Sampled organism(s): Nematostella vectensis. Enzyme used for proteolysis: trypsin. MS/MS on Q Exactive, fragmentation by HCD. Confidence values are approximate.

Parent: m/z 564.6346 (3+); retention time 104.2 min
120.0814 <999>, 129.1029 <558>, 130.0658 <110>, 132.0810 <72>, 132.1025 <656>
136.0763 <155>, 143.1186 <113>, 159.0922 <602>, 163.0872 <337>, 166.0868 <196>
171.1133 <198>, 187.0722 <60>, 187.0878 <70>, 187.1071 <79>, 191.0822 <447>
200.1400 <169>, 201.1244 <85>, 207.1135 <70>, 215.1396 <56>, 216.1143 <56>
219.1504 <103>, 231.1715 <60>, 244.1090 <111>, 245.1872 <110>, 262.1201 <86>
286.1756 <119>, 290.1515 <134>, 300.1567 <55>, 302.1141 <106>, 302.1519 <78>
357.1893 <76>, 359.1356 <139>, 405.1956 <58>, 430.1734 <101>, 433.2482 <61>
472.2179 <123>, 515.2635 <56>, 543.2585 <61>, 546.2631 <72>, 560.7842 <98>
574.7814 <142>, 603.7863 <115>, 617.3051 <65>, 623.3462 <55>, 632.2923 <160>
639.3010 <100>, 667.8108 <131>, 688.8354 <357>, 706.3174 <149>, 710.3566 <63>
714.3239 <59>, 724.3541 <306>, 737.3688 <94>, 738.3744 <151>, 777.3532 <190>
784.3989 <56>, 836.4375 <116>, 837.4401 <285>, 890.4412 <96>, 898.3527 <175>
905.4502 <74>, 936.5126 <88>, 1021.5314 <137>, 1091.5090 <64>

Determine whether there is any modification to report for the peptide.
Nope.

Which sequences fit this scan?
LGWDAKPGEGHLDALL
Match probability: 0.99
Alternatives: -

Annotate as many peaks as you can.
132.1025 = y1, 143.1186 = a2, 159.0922 = immonium W, 171.1133 = b2, 245.1872 = y2, 300.1567 = internal LDA, 357.1893 = b3, 359.1356 = internal GWD, 430.1734 = internal GWDA, 472.2179 = b4, 515.2635 = a5, 543.2585 = b5, 574.7814 = b11²⁺, 688.8354 = b13²⁺, 724.3541 = b14²⁺, 1021.5314 = y10

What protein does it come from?
Aminopeptidase (NEMVEDRAFT_v1g240852, A7RUV9), residues 641 to 656.

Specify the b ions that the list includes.
b2, b3, b4, b5, b11, b13 and b14.